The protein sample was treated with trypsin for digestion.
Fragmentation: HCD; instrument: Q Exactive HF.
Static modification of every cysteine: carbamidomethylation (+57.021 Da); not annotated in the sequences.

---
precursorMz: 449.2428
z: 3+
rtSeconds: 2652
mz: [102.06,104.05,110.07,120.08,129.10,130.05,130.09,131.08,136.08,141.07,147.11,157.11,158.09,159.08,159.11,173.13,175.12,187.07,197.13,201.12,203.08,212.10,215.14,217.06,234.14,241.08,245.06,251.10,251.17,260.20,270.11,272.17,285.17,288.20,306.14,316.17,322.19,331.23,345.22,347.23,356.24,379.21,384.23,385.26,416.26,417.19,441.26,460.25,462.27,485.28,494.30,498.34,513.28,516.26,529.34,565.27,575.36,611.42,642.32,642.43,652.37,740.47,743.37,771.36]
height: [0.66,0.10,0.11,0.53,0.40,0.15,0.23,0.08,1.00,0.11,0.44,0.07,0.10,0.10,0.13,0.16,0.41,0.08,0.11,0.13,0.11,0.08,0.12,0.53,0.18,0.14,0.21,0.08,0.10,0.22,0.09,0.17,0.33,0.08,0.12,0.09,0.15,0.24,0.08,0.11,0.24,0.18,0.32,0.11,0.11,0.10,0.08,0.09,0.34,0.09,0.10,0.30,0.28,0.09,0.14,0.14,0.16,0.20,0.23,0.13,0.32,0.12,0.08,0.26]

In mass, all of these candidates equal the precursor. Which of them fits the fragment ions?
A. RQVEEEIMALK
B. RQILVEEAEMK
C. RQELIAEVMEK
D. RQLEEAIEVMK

RQVEEEIMALK, option A.

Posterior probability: 0.99
Assigned peaks: 102.06 [immonium E], 147.11 [y(1)], 129.10 [y(1)-H2O], 462.27 [y(4)], 285.17 [b(2)], 384.23 [b(3)], 513.28 [b(4)], 771.36 [b(6)], 356.24 [a(3)], 331.23 [y(3)], 642.32 [b(5)], 130.09 [y(1)-NH3], 260.20 [y(2)], 575.36 [y(5)], 104.05 [immonium M], 316.17 [IMA internal], 485.28 [a(4)], 743.37 [a(6)]